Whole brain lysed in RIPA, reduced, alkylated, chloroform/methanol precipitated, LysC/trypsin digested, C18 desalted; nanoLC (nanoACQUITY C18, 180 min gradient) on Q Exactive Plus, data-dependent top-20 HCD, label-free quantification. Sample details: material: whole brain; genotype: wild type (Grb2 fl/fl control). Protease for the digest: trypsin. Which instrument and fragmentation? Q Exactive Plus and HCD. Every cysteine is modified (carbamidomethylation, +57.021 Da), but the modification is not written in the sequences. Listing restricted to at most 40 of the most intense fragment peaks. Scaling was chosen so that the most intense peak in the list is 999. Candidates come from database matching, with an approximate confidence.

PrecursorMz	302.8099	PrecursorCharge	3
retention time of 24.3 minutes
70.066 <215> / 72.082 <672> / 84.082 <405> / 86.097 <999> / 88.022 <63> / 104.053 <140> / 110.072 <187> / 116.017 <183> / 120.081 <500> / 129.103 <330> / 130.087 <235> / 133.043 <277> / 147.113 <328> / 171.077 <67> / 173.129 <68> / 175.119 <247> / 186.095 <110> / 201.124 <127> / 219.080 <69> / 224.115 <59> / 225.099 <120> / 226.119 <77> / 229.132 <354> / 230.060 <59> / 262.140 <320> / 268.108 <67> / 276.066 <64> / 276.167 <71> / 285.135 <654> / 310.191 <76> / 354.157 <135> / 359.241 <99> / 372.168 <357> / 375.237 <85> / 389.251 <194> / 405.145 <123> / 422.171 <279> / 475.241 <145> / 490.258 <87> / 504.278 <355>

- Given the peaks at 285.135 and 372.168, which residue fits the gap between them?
  Gap 87.033: serine (S), residue mass 87.032.

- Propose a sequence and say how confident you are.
  #1 FHSLCDK (98%)

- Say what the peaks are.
  84.08 K-NH3 immonium, 86.10 L/I immonium, 110.07 H immonium, 120.08 F immonium, 129.10 y1-H2O, 130.09 y1-NH3, 133.04 C(cam) immonium, 147.11 y1, 173.13 internal SL-CO, 201.12 internal SL, 225.10 internal HS, 262.14 y2, 276.07 internal CD, 285.14 b2, 354.16 b3-H2O, 372.17 b3, 405.15 y3-NH3, 422.17 y3

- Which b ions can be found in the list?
  b2 and b3.

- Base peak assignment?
  At m/z 86.097 the ion is L/I immonium, which denotes the immonium ion of leucine or isoleucine.

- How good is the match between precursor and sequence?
  Error +1.5 ppm vs. calculated m/z 302.8095.